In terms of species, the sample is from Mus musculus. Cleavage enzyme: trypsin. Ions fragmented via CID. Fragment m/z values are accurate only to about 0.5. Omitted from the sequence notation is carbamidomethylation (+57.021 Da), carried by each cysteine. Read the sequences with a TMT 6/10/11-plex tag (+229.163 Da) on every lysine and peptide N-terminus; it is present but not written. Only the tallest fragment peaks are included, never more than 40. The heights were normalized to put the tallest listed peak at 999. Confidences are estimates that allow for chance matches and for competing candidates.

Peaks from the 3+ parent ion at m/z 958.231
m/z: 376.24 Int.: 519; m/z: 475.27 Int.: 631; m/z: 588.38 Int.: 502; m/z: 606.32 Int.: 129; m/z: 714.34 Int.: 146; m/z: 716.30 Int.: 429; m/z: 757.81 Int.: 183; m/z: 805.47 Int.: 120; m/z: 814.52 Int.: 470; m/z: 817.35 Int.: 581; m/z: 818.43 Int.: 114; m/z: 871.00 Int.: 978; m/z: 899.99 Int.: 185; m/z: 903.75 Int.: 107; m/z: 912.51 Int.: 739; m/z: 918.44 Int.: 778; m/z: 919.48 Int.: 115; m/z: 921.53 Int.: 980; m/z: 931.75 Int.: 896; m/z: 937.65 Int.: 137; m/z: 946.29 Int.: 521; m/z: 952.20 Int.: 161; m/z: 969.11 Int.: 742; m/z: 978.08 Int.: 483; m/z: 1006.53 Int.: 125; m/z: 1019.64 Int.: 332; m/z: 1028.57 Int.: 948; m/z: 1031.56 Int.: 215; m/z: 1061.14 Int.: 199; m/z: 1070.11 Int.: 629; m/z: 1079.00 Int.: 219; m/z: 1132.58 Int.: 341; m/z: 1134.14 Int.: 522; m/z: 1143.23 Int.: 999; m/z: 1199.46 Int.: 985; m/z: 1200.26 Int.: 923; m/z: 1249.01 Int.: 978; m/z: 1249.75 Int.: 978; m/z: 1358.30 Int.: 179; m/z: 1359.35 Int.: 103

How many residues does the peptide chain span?
21 residues long.

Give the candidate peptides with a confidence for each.
LQELNRVESESLLTLTTQLVK 99%

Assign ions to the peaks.
1143.23 b18 2+
1199.46 b19 2+
921.53 b14 2+
1249.01 b20 2+
871.00 b13 2+
1028.57 b16 2+
918.44 y6
969.11 b15-H2O 2+
912.51 b14-H2O 2+
475.27 y2
1070.11 b17-H2O 2+
817.35 y5
1134.14 b18-H2O 2+
376.24 y1
588.38 y3
978.08 b15 2+
814.52 b12 2+
716.30 y4
1132.58 y8
1019.64 b16-H2O 2+
1079.00 b17 2+
1031.56 y7
757.81 b11 2+
952.20 precursor-H2O 3+
714.34 b10 2+ or y11-H2O 2+
606.32 b8 2+
805.47 b12-H2O 2+
919.48 y6 isotope
818.43 y5 isotope

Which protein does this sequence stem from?
Small ribosomal subunit protein mS27 (Mrps27, Q8BK72), residues 342 to 362.

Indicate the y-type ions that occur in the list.
y1, y2, y3, y4, y5, y6, y7 and y8.